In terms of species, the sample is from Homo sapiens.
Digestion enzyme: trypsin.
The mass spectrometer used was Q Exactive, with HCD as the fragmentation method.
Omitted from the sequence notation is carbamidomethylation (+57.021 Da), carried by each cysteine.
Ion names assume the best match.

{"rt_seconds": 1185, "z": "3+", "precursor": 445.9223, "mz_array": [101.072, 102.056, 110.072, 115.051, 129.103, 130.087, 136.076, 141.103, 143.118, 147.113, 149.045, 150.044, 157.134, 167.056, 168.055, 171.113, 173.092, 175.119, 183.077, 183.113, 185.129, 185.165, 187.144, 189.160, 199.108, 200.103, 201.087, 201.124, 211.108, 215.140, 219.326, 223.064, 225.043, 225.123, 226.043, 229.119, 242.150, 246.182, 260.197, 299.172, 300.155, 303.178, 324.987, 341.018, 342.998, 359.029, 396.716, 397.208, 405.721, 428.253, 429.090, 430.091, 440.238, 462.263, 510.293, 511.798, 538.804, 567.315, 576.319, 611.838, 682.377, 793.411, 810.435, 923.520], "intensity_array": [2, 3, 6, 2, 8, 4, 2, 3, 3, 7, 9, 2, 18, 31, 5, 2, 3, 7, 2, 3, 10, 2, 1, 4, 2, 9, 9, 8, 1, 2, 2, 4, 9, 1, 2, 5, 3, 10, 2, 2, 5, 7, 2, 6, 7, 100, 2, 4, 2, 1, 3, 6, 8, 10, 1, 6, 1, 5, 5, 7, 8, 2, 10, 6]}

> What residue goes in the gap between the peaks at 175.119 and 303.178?
Taking the difference yields 128.059, in agreement with glutamine (Q), residue mass 128.059.

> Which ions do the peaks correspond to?
175.12	y1+ +R
303.18	y2+ +Q
440.24	y3+ +H
682.38	y4+ +K(gg)
810.44	y5+ +Q
405.72	y5++
923.52	y6+ +I
462.26	y6++
511.80	y7++ +V
576.32	y8++ +E
611.84	y9++ +A
185.13	b2+ +LA
793.41	y5-NH3+
397.21	y5-NH3++
567.32	y8-H2O++
157.13	a2+
300.16	int. AEV
101.07	immonium Q
102.06	immonium E
110.07	immonium H

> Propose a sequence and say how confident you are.
LAEVIQK(gg)HQR (confidence 0.99)

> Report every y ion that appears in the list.
y1, y2, y3, y4, y5, y6, y7, y8 and y9.